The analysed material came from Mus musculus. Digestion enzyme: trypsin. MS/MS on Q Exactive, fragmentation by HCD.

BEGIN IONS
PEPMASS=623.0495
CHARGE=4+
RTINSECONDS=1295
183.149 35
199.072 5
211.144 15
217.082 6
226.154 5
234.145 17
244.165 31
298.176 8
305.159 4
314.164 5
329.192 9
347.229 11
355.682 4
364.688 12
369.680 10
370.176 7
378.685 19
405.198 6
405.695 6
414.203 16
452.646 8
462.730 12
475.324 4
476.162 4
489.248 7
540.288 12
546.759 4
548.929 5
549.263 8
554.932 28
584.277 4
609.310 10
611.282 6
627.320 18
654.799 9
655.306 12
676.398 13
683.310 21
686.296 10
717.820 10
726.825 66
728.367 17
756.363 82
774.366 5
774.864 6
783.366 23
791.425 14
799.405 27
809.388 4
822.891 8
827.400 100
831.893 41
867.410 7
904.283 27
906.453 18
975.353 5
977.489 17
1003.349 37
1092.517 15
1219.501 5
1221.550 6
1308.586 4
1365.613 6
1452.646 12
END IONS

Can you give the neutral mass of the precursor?
The value is 2488.169 Da, the product of (m/z − 1.00728) and 4.

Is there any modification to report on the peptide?
No, none to report.

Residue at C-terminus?
Lysine, i.e. K.

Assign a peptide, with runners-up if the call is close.
TARPNSEAPLSGSEDADDSNKLSK, 0.99

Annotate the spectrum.
234.145  y2
347.229  y3
475.324  y4
676.398  y6
791.425  y7
906.453  y8
977.489  y9
489.248  y9++
1092.517  y10
546.759  y10++
1221.550  y11
611.282  y11++
1308.586  y12
654.799  y12++
1365.613  y13
683.310  y13++
1452.646  y14
726.825  y14++
783.366  y15++
831.893  y16++
554.932  y16+++
867.410  y17++
329.192  b3
540.288  b5
627.320  b6
314.164  b6++
756.363  b7
378.685  b7++
827.400  b8
414.203  b8++
462.730  b9++
717.820  y14-H2O++
774.366  y15-H2O++
822.891  y16-H2O++
609.310  b6-H2O
305.159  b6-H2O++
369.680  b7-H2O++
370.176  b7-NH3++
809.388  b8-H2O
405.198  b8-H2O++
405.695  b8-NH3++
728.367  a7
799.405  a8
183.149  internal-PL-CO
199.072  internal-SE-H2O
211.144  internal-PL
217.082  internal-SE
298.176  internal-PLS
655.306  y12++ M+1
774.864  y15-H2O++ M+1